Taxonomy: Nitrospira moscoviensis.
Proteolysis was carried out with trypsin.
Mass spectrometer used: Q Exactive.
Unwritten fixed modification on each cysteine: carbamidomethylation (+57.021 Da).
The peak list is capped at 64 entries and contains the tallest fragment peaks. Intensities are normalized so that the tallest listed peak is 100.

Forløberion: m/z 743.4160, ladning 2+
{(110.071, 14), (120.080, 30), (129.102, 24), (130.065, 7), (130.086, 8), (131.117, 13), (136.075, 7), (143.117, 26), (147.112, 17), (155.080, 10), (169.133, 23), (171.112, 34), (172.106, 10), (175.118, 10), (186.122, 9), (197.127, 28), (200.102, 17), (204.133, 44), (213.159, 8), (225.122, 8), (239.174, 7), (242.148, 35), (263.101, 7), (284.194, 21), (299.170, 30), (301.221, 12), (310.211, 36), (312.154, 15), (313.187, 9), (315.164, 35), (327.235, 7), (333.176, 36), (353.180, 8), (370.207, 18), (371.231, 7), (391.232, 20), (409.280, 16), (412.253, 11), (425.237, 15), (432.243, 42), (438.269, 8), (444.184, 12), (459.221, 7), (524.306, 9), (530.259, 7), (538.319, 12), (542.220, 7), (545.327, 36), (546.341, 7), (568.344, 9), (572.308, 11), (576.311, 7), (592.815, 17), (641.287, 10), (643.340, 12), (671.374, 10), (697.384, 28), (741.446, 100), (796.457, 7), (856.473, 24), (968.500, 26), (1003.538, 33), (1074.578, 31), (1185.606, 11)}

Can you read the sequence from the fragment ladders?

The precursor at m/z 743.4160 with charge 2+ has a neutral mass of 1484.817 Da.

y series, read from the C-terminus, beginning at water plus a proton (19.018):
y1 147.112: +128.094 = K
y2 204.133: +57.021 = G
y3 333.176: +129.043 = E
y4 432.243: +99.067 = V
y5 545.327: +113.084 = L/I
y7 741.446: +196.119 = a gap that could be P + V
y8 856.473: +115.027 = D
y9 1003.538: +147.065 = F
y10 1074.578: +71.040 = A
Remainder from the last y ion to MH+: 411.25 = a gap of unknown composition

From a start of one proton (1.007), the b ions read from the N-terminal end:
b2 171.112: +170.105 = a gap that could be A + V, or G + L/I
b3 284.194: +113.082 = L/I
b4 412.253: +128.059 = Q

Partial sequence: [gap 170.105]LQAFD[gap 196.119]LVEGK. L is written for L/I.

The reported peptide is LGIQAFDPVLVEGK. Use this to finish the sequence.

Gap 170.105 -> LG (170.106)
Gap 196.119 -> PV (196.121)
The whole peptide comes to 1484.824 Da, against 1484.817 measured.

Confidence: secure, 99%
Ions assigned: {"F immonium": 120.080, "y_1-H2O": 129.102, "y_1-NH3": 130.086, "a_2": 143.117, "y_1": 147.112, "int PV-CO": 169.133, "b_2": 171.112, "int QA-CO": 172.106, "y_2-H2O": 186.122, "int PV": 197.127, "int QA": 200.102, "y_2": 204.133, "int VL": 213.159, "int IQ": 242.148, "int FD": 263.101, "b_3": 284.194, "int GIQ": 299.170, "int PVL": 310.211, "int DPV": 312.154, "int IQA": 313.187, "y_3-H2O": 315.164, "y_3": 333.176, "int GIQA": 370.207, "y_7^2+": 371.231, "int PVLV": 409.280, "b_4": 412.253, "int DPVL": 425.237, "y_4": 432.243, "int FDPV": 459.221, "int PVLVE": 538.319, "y_5": 545.327, "y_11-H2O^2+": 592.815, "y_7": 741.446, "y_8": 856.473, "y_9": 1003.538, "y_10": 1074.578, "y_11-NH3": 1185.606}